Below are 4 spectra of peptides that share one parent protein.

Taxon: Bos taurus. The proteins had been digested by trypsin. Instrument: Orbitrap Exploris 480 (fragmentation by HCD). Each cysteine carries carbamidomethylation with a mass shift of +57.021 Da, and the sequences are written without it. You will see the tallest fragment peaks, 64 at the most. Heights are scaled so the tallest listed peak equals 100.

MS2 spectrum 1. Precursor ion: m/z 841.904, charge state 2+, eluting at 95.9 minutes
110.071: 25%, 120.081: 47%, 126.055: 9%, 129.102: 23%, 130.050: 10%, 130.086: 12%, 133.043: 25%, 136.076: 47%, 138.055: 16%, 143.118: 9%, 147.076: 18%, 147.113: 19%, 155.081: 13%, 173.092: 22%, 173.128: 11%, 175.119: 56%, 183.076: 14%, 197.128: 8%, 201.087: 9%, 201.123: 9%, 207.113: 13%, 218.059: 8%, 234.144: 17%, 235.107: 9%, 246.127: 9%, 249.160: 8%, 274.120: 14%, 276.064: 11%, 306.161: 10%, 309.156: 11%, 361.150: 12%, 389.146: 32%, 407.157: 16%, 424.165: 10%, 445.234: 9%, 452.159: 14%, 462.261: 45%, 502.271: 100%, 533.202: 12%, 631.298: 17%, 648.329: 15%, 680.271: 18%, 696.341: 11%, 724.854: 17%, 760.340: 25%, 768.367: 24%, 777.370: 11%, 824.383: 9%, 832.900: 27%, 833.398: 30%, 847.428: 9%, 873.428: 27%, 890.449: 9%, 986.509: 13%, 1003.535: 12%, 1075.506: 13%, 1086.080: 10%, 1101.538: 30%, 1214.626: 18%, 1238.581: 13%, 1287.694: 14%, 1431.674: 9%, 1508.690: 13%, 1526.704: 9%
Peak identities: {"120.081": "imm. F", "133.043": "imm. C(cam)", "173.092": "int. EA-CO", "175.119": "y1+", "183.076": "int. EA-H2O", "201.087": "int. EA", "207.113": "a2+", "218.059": "int. GC", "235.107": "b2+", "274.120": "b3-H2O+", "389.146": "int. CLD", "424.165": "a4+", "445.234": "y3-NH3+", "452.159": "b4+", "462.261": "y3+", "502.271": "y8++", "631.298": "y5-NH3+", "648.329": "y5+", "680.271": "b6+", "696.341": "y11++", "724.854": "y12++", "760.340": "y6-NH3+", "768.367": "y13++", "777.370": "y6+", "832.900": "prec-H2O++", "833.398": "prec-NH3++", "873.428": "y7-NH3+", "890.449": "y7+", "986.509": "y8-NH3+", "1003.535": "y8+", "1101.538": "y9-NH3+", "1214.626": "y10-NH3+", "1431.674": "y12-NH3+", "1508.690": "b13+"}
Best hit: FSGCLDLLEADMRR [0.99]

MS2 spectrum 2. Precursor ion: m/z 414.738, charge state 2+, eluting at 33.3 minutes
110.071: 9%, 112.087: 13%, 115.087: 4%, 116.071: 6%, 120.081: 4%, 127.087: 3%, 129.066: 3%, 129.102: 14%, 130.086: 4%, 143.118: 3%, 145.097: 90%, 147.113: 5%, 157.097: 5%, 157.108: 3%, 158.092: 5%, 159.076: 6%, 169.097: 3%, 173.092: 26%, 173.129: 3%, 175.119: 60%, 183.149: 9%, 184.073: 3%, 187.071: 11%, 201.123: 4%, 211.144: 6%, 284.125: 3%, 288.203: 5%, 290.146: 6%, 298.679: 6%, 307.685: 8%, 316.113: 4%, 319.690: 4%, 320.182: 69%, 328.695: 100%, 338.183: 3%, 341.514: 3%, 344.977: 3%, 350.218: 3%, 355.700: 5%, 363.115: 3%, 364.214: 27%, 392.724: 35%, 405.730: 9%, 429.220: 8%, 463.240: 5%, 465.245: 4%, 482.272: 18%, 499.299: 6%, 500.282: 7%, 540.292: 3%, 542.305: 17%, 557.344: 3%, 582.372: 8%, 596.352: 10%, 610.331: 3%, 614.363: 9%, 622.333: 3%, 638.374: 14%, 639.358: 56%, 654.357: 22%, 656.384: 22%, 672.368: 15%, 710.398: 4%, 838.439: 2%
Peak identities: {"112.087": "imm. R-NH3", "145.097": "a2+", "157.108": "y1-H2O+", "158.092": "y1-NH3+", "169.097": "int. AP", "173.092": "b2+", "175.119": "y1+", "183.149": "int. PL-CO", "211.144": "int. PL", "290.146": "y2+", "319.690": "y5-H2O++", "320.182": "y5-NH3++", "328.695": "y5++", "355.700": "y6-NH3++", "364.214": "y6++", "405.730": "prec-H2O++", "429.220": "y3-NH3+", "482.272": "int. PLRD", "542.305": "y4-NH3+", "638.374": "y5-H2O+", "639.358": "y5-NH3+", "654.357": "b6+", "656.384": "y5+", "710.398": "y6-NH3+"}
Best hit: TAPLRDR [0.90]

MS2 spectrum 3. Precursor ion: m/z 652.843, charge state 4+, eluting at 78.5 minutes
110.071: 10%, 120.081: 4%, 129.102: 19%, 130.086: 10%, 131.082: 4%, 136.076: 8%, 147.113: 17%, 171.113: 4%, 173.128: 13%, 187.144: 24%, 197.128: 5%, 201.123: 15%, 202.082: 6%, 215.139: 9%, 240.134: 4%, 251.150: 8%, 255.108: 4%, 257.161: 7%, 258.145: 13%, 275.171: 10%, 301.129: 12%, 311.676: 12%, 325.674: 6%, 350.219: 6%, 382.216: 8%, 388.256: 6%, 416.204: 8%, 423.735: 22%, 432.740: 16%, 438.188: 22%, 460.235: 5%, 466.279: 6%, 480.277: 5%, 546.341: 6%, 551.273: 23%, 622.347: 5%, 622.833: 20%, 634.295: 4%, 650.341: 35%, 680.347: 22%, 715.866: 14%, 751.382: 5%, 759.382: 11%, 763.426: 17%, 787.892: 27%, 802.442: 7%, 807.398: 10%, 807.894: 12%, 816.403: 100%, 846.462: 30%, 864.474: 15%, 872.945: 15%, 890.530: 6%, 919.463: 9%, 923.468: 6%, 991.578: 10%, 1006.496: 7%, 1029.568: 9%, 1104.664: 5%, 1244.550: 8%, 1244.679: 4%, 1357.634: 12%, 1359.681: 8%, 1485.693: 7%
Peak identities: {"110.071": "imm. H", "129.102": "y1-H2O+", "130.086": "y1-NH3+", "136.076": "imm. Y", "147.113": "y1+", "171.113": "int. IG", "187.144": "int. LT-CO", "197.128": "int. LT-H2O", "202.082": "int. GGS", "215.139": "int. LT", "251.150": "int. HL", "257.161": "y2-H2O+", "258.145": "y2-NH3+", "275.171": "y2+", "301.129": "b2+", "325.674": "b5++", "350.219": "int. HLV", "382.216": "b6++", "388.256": "y3+", "423.735": "b7-H2O++", "432.740": "b7++", "438.188": "b3+", "480.277": "b8-H2O++", "551.273": "b4+", "622.347": "a5+", "622.833": "y10++", "650.341": "b5+", "680.347": "y11++", "715.866": "y12++", "759.382": "y13++", "763.426": "b6+", "787.892": "y14++", "802.442": "y6+", "807.398": "y15-H2O++", "807.894": "y15-NH3++", "816.403": "y15++", "846.462": "b7-H2O+", "864.474": "b7+", "872.945": "y16++", "923.468": "y17++", "1029.568": "y8+", "1359.681": "y11+"}
Best hit: YHHLVLTIGGSADSQNLREELQK [0.99]

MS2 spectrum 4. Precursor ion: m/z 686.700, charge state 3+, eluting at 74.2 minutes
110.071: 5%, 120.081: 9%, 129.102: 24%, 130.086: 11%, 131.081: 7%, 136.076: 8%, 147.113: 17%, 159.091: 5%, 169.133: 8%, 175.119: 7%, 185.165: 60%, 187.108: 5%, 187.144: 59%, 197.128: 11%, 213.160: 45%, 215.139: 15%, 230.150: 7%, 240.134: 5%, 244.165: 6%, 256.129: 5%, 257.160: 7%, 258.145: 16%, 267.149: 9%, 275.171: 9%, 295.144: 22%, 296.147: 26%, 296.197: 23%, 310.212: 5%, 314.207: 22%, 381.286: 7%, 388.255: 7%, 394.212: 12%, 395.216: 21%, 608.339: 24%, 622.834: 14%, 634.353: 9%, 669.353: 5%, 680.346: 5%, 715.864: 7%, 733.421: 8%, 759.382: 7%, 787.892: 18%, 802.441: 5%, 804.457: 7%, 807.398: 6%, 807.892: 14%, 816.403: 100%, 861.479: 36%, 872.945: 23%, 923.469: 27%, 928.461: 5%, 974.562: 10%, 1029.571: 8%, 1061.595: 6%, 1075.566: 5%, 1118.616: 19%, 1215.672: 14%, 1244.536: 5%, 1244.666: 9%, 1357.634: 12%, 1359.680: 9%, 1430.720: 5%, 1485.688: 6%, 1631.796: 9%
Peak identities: {"129.102": "y1-H2O+", "130.086": "y1-NH3+", "147.113": "y1+", "185.165": "a2+", "187.144": "int. LT-CO", "197.128": "int. LT-H2O", "213.160": "b2+", "215.139": "int. LT", "257.160": "y2-H2O+", "258.145": "y2-NH3+", "275.171": "y2+", "296.197": "b3-H2O+", "314.207": "b3+", "388.255": "y3+", "622.834": "y10++", "680.346": "y11++", "715.864": "y12++", "759.382": "y13++", "787.892": "y14++", "802.441": "y6+", "807.398": "y15-H2O++", "807.892": "y15-NH3++", "816.403": "y15++", "872.945": "y16++", "923.469": "y17++", "1029.571": "y8+", "1244.666": "y10+", "1359.680": "y11+", "1430.720": "y12+", "1631.796": "y15+"}
Best hit: VLTIGGSADSQNLREELQK [0.99]

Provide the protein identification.
Regulator of G-protein signaling 9-binding protein (RGS9BP, Q8MJG0).

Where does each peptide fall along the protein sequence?
YHHLVLTIGGSADSQNLREELQK (20-42), VLTIGGSADSQNLREELQK (24-42), TAPLRDR (59-65), FSGCLDLLEADMRR (82-95).

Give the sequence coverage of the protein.
The sequence coverage is 44 of 237 residues, equal to 19%.